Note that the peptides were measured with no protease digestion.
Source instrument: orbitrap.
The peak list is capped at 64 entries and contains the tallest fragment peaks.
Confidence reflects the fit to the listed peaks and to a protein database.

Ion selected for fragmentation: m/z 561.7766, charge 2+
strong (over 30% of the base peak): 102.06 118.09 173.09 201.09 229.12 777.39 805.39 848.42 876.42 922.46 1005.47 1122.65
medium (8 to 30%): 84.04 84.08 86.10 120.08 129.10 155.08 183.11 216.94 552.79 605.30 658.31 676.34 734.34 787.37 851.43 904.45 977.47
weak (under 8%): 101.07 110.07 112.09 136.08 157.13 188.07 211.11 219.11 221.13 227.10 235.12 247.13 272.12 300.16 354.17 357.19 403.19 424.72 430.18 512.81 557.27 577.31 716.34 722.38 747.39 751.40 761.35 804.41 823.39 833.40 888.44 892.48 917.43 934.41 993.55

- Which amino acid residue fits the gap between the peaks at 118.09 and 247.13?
  The spacing comes out at 129.04. That corresponds to glutamate (E), residue mass 129.04.

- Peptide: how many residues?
  Residues: 10.

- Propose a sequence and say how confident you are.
  AEAERTFAEV (confidence 99%)

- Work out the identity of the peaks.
  118.09 y1 | 247.13 y2 | 722.38 y6 | 851.43 y7 | 922.46 y8 | 201.09 b2 | 272.12 b3 | 557.27 b5 | 658.31 b6 | 805.39 b7 | 403.19 b7++ | 876.42 b8 | 1005.47 b9 | 229.12 y2-H2O | 300.16 y3-H2O | 904.45 y8-H2O | 787.37 b7-H2O | 173.09 a2 | 777.39 a7 | 848.42 a8 | 977.47 a9 | 219.11 int(FA) | 357.19 int(AER) | 84.04 Imm-E-H2O | 102.06 Imm-E | 112.09 Imm-R-NH3 | 120.08 Imm-F